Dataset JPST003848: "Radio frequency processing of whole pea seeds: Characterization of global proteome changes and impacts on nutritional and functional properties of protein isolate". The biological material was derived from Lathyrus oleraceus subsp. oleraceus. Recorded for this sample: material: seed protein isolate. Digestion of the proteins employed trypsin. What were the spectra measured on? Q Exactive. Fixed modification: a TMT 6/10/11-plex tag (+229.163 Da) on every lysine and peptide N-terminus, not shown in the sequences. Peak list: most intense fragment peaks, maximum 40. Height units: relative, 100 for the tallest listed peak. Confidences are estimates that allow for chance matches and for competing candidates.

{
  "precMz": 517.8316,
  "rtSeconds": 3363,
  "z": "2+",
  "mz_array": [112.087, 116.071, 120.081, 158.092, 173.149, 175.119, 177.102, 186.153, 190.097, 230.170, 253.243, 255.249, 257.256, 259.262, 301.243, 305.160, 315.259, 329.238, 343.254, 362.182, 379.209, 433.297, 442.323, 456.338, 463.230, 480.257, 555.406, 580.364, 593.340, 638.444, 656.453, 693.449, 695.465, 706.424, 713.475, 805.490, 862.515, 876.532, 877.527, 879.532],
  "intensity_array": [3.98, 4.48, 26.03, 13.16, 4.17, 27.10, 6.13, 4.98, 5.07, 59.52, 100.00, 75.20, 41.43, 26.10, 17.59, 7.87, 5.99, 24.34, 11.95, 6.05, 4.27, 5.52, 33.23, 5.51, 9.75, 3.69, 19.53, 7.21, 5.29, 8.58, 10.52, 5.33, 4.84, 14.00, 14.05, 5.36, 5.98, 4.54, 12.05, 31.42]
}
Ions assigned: 175.119 is y1, 379.209 is y3, 480.257 is y4, 593.340 is y5, 706.424 is y6, 329.238 is b1, 442.323 is b2, 555.406 is b3, 656.453 is b4, 713.475 is b5, 158.092 is y1-NH3, 305.160 is y2-NH3, 362.182 is y3-NH3, 463.230 is y4-NH3, 638.444 is b4-H2O, 695.465 is b5-H2O, 301.243 is a1, 112.087 is imm R-NH3, 120.081 is imm F, 230.170 is cleaved tag
Call: VLLTGFR
Est. probability: 99%
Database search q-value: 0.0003
Order not shown by the fragments: none